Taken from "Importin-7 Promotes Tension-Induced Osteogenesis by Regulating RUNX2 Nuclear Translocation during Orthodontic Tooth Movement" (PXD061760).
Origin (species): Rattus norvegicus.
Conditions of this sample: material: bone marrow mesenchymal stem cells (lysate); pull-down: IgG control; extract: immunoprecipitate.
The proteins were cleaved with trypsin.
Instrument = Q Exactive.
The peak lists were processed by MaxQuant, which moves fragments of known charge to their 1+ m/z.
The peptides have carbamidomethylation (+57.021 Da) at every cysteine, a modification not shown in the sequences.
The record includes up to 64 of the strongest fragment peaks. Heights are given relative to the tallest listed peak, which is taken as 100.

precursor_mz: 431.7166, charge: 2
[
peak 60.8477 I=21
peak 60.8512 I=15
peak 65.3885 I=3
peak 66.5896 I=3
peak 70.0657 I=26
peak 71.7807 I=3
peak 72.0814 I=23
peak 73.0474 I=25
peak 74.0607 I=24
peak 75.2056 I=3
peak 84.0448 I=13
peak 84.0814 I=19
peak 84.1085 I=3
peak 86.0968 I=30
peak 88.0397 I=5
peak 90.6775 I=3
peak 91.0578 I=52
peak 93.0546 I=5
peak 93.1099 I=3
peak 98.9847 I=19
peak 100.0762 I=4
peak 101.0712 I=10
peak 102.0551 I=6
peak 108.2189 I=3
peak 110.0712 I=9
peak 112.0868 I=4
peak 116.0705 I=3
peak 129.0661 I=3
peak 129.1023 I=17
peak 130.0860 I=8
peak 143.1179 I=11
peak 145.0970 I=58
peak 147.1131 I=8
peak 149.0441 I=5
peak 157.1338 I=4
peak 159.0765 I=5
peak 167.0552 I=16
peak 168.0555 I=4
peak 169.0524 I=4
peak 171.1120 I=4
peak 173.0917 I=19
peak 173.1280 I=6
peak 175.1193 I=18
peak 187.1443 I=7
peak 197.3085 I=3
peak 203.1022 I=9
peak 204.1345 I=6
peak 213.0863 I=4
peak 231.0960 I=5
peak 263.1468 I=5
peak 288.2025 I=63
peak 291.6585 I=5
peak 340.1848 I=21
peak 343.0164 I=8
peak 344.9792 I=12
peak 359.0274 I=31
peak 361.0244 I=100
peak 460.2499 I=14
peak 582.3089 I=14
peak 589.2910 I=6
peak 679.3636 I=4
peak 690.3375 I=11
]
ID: TATEGDIR
Probability correct: 99%
Elemental formula: C34H59N11O15
Calculated mass: 861.4192 Da
Precursor error: -0.7 ppm
Share of listed intensity explained: 32%
Bond coverage: 5 of 7
From protein: Cytospin-A (Specc1l, Q2KN99)
Measured neutral mass: 861.419 Da
Order not shown by the fragments: T1-A2, G5-D6
Fragment matches:
74.0607	a_1
84.0448	immonium E-H2O
86.0968	immonium L/I
88.0397	immonium D
102.0551	immonium E
112.0868	immonium R-NH3
145.0970	a_2
173.0917	b_2
175.1193	y_1
288.2025	y_2
460.2499	y_4
589.2910	y_5
690.3375	y_6